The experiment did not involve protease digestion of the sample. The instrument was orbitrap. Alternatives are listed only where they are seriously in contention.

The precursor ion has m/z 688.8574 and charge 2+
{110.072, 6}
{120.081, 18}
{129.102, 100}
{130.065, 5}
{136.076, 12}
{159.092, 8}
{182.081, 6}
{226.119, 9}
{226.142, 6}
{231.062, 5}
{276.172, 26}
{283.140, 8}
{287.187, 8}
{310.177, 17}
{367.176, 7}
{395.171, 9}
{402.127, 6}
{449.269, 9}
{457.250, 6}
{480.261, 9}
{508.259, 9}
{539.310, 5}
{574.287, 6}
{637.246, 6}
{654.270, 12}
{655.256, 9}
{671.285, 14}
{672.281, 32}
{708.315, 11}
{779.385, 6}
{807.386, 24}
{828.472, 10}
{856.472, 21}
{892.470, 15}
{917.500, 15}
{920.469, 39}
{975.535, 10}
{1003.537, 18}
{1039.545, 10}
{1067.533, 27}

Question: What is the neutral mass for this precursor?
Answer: 1375.700 Da; that is (m/z − 1.00728) times 2.

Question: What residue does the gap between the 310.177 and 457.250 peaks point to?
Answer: The interval measures 147.073 and matches phenylalanine (F), residue mass 147.068.

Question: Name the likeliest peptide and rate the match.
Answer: RFM[Oxidation]EQVIFKY [99%]

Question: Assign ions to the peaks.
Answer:
| m/z | ion |
|---|---|
| 120.081 | F immonium |
| 136.076 | Y immonium |
| 182.081 | y1 |
| 310.177 | y2 |
| 457.250 | y3 |
| 708.315 | b5 |
| 779.385 | a6 |
| 807.386 | b6 |
| 856.472 | b7-CH4SO |
| 892.470 | a7 |
| 920.469 | b7 |
| 1003.537 | b8-CH4SO |
| 1039.545 | a8 |
| 1067.533 | b8 |

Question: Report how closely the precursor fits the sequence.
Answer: The calculated m/z equals 688.8552; accordingly, the error equals +3.2 ppm.

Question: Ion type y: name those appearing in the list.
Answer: y1, y2 and y3.